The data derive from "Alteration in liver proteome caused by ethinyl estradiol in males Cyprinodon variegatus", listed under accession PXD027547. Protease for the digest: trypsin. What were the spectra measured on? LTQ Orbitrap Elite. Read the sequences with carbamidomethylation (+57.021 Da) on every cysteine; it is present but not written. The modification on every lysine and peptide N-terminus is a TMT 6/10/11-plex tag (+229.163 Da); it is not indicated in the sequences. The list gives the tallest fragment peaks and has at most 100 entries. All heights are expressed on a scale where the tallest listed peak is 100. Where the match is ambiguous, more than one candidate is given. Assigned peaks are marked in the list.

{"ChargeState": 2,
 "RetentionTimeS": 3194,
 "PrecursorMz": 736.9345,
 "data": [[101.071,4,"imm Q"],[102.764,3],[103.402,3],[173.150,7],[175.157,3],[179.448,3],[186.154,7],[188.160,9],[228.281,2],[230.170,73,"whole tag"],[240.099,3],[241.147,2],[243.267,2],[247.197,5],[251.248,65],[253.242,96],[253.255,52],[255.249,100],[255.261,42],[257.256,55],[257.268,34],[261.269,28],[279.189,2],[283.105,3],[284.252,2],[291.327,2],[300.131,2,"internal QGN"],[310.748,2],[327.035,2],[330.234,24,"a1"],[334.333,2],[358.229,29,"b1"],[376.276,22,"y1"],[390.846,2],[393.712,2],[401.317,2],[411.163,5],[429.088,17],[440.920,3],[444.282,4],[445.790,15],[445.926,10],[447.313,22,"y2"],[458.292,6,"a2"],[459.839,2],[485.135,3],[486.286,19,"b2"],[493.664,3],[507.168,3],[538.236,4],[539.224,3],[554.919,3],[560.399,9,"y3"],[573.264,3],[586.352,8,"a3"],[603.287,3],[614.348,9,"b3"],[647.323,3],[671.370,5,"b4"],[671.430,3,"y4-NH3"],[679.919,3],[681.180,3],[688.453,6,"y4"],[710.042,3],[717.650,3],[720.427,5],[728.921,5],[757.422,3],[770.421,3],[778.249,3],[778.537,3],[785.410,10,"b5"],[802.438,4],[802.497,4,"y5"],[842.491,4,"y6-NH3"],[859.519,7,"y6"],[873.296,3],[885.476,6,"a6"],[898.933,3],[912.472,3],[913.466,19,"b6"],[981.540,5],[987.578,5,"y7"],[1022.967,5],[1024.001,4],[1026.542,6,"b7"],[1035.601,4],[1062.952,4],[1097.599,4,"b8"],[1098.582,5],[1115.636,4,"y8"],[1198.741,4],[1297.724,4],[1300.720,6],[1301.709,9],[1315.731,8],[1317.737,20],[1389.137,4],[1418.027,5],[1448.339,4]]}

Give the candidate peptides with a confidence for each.
  QQQGNQLAK (prob. 99%)